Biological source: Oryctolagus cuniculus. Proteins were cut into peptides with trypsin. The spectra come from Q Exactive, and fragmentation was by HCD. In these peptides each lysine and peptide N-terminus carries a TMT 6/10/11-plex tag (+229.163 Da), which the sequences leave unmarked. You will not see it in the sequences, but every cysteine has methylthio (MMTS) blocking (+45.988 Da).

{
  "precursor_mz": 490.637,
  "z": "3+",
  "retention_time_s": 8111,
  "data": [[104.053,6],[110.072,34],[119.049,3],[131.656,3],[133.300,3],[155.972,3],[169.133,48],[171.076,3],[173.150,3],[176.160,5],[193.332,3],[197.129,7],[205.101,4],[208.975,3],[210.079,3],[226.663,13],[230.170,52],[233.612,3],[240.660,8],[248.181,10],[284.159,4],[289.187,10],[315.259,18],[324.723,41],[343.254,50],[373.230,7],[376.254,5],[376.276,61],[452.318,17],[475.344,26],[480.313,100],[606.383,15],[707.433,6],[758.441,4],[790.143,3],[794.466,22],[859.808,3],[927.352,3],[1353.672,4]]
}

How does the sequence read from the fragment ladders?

Precursor m/z 490.637, charge 3+, neutral mass 1468.889 Da.

Here is the y series, read from the C-terminus and starting from water plus a proton (19.018):
y1 376.276: +357.258 = K(+229.16)
y2 475.344: +99.068 = V
y3 606.383: +131.039 = M
y4 707.433: +101.050 = T
y5 794.466: +87.033 = S
Gap between the last y ion and the whole peptide (MH+): 675.43 = a gap, left open

b-ion series, N-terminus onward, starting at 1.007 (a proton):
b1 343.254: +342.247 = L/I with the terminal +229.16
b2 480.313: +137.059 = H

Joining the ladders at b 480.313 and y 794.466: 196.12 = tentatively P + V, order unknown

These singly charged ions give only part of the sequence: LH[196.12]STMVK. Each L may be isoleucine.

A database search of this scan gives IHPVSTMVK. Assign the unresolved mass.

196.12 Da is PV, whose residues add up to 196.121.
Peptide mass: 1468.884 Da (calculated).

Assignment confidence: 0.99
Annotation:
104.053 immonium M
110.072 immonium H
169.133 int PV-CO
197.129 int PV
230.170 intact tag
240.660 b_2++
284.159 int PVS
289.187 b_3++
315.259 a_1+
343.254 b_1+
373.230 b_5-H2O++
376.276 y_1+
452.318 a_2+
475.344 y_2+
480.313 b_2+
606.383 y_3+
707.433 y_4+
794.466 y_5+